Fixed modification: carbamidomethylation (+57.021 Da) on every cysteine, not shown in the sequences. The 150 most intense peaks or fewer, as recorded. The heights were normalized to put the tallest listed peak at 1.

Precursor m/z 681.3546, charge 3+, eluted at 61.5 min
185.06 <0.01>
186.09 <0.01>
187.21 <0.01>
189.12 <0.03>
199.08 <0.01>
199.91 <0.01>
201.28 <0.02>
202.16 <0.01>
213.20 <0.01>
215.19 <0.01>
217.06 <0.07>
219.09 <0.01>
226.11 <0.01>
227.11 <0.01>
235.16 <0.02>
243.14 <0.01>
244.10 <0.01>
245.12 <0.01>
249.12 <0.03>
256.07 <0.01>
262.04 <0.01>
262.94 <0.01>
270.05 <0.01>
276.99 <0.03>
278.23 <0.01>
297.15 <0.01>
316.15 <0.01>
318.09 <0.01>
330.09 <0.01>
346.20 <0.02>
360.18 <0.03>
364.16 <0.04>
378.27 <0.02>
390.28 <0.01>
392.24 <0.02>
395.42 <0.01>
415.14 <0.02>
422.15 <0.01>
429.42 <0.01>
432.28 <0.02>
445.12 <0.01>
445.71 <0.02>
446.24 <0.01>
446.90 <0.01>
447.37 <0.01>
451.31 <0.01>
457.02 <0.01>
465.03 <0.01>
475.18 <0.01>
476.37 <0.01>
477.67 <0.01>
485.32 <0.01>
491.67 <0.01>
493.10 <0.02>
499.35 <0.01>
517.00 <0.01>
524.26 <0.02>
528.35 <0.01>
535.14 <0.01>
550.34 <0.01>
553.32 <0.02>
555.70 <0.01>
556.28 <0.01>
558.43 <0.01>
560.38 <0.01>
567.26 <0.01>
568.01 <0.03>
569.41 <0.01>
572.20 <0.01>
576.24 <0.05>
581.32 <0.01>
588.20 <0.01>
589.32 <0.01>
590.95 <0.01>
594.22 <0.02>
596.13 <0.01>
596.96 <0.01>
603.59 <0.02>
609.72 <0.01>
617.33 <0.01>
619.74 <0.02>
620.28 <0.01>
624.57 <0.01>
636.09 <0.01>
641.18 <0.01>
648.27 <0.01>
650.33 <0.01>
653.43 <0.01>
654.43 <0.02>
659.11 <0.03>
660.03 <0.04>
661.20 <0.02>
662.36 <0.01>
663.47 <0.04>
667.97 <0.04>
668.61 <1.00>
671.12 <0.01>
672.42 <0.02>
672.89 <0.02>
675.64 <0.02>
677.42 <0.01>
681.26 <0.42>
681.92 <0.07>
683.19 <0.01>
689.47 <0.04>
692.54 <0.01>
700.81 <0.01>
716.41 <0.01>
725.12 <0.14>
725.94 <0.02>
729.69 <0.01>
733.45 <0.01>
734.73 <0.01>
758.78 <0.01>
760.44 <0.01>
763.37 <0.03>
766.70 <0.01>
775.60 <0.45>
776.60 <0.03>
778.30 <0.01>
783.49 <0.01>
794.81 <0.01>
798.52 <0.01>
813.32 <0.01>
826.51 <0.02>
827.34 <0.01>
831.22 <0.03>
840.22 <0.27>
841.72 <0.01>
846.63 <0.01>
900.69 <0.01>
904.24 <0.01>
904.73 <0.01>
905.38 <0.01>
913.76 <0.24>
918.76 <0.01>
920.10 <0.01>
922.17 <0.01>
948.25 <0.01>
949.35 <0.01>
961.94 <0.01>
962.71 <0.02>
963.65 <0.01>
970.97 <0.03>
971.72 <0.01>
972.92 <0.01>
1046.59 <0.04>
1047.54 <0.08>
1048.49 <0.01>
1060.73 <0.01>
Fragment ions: y3+ at 432.28; y7+ at 826.51; y11++ at 668.61; y12++ at 725.12; y13++ at 775.60; y14++ at 840.22; y15++ at 913.76; y16++ at 970.97; b2+ at 217.06; b3+ at 364.16; b5+ at 594.22; b3-H2O+ at 346.20; b5-H2O+ at 576.24; a2+ at 189.12; y7+ isotope at 827.34
Proposed peptide: TDFETIPQQRPIALPCR
Confidence: almost certain
Close rivals: none close
Modifications: only the fixed ones | Calculated mass: 2041.0415 Da | Error: +0.2 ppm | Explained intensity: 49% | Backbone bonds with an ion: 8 of 16 | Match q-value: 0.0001 | Source protein: Protein FAM221A (Fam221a, Q8C790) | Position in protein: 86-102 | Residues whose order the peaks leave open: P7-R10, P11-L14, P15-R17

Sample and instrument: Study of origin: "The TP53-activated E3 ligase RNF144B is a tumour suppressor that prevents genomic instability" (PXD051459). The sample comes from Mus musculus. The sample: material: oncogene-expressing (E1A, HRas G12V) mouse embryonic fibroblasts; genotype: control shRNA (Renilla); medium: DMEM with 10% FBS. Proteins were digested with trypsin. Mass spectrometer Orbitrap Eclipse, fragmentation HCD. Fragment masses are of low resolution, good to about 0.5 m/z.